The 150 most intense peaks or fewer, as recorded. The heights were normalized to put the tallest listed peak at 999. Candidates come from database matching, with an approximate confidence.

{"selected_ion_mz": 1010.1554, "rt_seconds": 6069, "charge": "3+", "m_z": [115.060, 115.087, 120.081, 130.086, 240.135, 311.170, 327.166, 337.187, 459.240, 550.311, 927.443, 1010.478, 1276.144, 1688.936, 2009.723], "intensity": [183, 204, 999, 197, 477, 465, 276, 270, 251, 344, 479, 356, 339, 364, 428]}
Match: AAPAPAAGPGQM(+15.99)SFTFASPTQVFFDSANVK - 0.55
Measured neutral mass: 3027.444 Da
Assigned peaks: 927.443 y8; 240.135 b3; 311.170 b4; 130.086 y1-NH3; 115.087 a2; 327.166 int PTQ; 337.187 int APAP; 120.081 Imm-F

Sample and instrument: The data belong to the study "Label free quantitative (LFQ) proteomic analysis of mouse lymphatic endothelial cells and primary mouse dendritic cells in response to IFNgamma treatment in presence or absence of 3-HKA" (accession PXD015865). Biological source: Mus musculus. Label-free proteomics of mouse lymphatic endothelial cells and primary dendritic cells treated with IFN-gamma with or without the biogenic amine 3-HKA. Lysates were fractionated by 1D gel into bands and analysed in triplicate to find pathways that 3-HKA changes. Sample details: extract: total cell lysate, 1D gel bands. The digesting enzyme was trypsin. MS instrument: Q Exactive.